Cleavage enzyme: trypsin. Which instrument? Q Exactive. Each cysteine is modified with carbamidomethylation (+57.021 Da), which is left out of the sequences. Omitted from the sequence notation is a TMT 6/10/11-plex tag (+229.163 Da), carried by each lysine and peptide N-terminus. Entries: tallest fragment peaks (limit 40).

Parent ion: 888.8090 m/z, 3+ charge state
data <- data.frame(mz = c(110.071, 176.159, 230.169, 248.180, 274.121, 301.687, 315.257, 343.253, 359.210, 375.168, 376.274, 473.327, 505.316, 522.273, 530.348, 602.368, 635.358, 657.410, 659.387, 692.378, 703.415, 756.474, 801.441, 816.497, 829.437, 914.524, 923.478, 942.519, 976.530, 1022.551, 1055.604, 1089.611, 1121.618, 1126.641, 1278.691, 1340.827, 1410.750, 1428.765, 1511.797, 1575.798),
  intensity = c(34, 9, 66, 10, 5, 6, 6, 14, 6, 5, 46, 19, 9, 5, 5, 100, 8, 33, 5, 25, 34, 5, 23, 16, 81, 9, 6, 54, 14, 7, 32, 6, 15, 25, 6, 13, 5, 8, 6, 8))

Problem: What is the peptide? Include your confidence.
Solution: EYLGHLIASTNM[Oxidation]LCLTPEK, 0.99

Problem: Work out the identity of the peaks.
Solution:
m/z 376.27: y1
m/z 505.32: y2
m/z 602.37: y3
m/z 301.69: y3 2+
m/z 703.42: y4
m/z 816.50: y5
m/z 976.53: y6
m/z 1089.61: y7
m/z 359.21: b1
m/z 522.27: b2
m/z 635.36: b3
m/z 692.38: b4
m/z 829.44: b5
m/z 942.52: b6
m/z 1055.60: b7
m/z 1126.64: b8
m/z 1428.77: b11
m/z 1575.80: b12
m/z 1410.75: b11-H2O
m/z 1511.80: b12-CH4SO
m/z 801.44: a5
m/z 914.52: a6
m/z 274.12: internal-LC
m/z 375.17: internal-NM[Oxidation]L
m/z 110.07: imm. H
m/z 230.17: intact tag

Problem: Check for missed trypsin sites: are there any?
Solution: No, none.

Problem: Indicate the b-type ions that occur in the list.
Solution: b1, b2, b3, b4, b5, b6, b7, b8, b11 and b12.